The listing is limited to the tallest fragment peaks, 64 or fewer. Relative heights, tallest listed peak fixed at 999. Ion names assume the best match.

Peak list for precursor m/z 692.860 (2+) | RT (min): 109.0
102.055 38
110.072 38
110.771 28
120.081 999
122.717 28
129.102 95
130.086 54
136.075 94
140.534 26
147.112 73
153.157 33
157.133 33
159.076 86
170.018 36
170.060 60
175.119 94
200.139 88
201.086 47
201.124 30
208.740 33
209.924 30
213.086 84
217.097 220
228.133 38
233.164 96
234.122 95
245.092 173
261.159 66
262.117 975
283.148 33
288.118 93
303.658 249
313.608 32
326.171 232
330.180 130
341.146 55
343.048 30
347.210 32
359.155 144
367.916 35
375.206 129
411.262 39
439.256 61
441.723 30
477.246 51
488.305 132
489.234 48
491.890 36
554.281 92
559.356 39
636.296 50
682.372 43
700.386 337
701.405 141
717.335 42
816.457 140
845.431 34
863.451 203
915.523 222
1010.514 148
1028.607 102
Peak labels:
- y1, 147.112
- y4, 488.305
- y6, 700.386
- y7, 863.451
- b2, 262.117
- b3, 375.206
- b8, 1010.514
- y1-H2O, 129.102
- y1-NH3, 130.086
- y6-H2O, 682.372
- y7-H2O, 845.431
- b2-NH3, 245.092
- a2, 234.122
- a3, 347.210
- int. NI-CO, 200.139
- int. PD, 213.086
- int. NI, 228.133
- int. IF-CO, 233.164
- int. IF, 261.159
- int. PDL, 326.171
- int. PDLI, 439.256
- int. YPDL, 489.234
- int. PDLID, 554.281
- immonium F, 120.081
- immonium Y, 136.075
Proposed sequence: FNIFYPDLIDK
P(correct): 99%
Formula: C68H97N13O18
Intensity explained: 63%
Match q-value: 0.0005
Source protein: Splicing factor Cactin (CACTIN, Q8WUQ7)
Position in protein: 678-688
Measured neutral mass: 1383.705 Da
Residues whose order the peaks leave open: F1-N2, P6-D7, I9-D10

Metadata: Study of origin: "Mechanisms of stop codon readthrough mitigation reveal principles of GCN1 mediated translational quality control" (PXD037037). Species in the dataset: Caenorhabditis elegans and Homo sapiens. Protease: trypsin. These are HCD spectra acquired on Q Exactive HF.